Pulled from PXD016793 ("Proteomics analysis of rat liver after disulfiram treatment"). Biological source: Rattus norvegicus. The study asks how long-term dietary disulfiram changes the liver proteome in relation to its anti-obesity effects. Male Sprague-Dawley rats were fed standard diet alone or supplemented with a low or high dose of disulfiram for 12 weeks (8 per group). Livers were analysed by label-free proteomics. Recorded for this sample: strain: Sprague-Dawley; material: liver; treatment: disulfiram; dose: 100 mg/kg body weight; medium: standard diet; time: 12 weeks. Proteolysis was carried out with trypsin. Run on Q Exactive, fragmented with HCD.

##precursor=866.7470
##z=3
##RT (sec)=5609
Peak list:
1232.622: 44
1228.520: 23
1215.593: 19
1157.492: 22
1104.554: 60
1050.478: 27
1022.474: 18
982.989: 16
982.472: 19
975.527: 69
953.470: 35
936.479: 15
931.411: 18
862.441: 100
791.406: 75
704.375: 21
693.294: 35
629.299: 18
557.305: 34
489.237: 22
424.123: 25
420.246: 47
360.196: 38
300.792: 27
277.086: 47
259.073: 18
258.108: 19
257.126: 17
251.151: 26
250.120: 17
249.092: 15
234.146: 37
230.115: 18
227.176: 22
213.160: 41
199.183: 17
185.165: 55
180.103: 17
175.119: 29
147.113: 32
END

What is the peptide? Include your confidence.
VLM[Oxidation]EM[Oxidation]GPPYSTQQELASFHSVSK
Confidence: 99%
Could also be: none found

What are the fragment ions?
147.113 y1
234.146 y2
420.246 y4
557.305 y5
704.375 y6
791.406 y7
862.441 y8
975.527 y9
1104.554 y10
1232.622 y11
953.470 y17(2+)
213.160 b2
360.196 b3
489.237 b4
693.294 b6
1050.478 b9
1215.593 y11-17
629.299 b6-64
185.165 a2
1022.474 a9
230.115 internal TQ
249.092 internal M[Oxidation]E-28
257.126 internal QQ
258.108 internal QE
259.073 internal M[Oxidation]E-18
277.086 internal M[Oxidation]E
424.123 internal M[Oxidation]EM[Oxidation]